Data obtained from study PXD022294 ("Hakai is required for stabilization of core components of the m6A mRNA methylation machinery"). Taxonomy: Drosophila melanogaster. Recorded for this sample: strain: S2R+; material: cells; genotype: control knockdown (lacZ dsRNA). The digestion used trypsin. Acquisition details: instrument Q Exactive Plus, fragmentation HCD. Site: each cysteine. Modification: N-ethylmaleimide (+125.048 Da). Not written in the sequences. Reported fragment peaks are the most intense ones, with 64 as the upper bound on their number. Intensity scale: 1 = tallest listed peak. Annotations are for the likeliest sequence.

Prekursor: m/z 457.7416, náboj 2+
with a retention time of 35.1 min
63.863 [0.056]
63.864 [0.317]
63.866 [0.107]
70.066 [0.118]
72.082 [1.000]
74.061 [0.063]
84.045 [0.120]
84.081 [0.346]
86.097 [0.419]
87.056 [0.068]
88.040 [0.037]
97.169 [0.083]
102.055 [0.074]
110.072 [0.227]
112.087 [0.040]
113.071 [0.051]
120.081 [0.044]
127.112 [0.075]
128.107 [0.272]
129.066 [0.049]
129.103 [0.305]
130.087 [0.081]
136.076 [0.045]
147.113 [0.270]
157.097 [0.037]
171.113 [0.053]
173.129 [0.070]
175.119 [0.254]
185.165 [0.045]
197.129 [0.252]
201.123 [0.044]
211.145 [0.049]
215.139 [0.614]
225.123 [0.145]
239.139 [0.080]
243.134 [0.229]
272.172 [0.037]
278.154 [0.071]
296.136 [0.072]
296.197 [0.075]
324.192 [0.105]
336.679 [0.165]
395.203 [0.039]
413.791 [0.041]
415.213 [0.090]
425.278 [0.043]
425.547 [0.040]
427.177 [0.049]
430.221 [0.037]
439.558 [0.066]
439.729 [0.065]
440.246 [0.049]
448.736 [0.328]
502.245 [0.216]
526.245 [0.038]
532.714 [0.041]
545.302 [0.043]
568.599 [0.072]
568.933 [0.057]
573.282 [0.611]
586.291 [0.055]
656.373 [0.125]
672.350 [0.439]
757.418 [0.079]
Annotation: 72.082 imm V; 215.139 a2; 573.282 y5; 672.350 y6; 86.097 imm L/I; 84.081 imm K-17; 448.736 precursor-18(2+); 129.103 y1-18; 147.113 y1; 243.134 b2; 110.072 imm H; 502.245 y4; 336.679 y6(2+); 225.123 b2-18; 84.045 imm E-18; 324.192 b3-18; 415.213 y3; 130.087 y1-17; 102.055 a1; 296.136 int ASH; 278.154 y2; 171.113 int VA; 427.177 int ASHM; 395.203 int VASH
Proposed sequence: ELVASHMK (confident, 99%)
Chemical formula: C39H67N11O12S
Calculated mass: 913.4691 Da
Mass error: -0.5 ppm
Intensity explained: 65%
Backbone bonds with an ion: 6 of 7
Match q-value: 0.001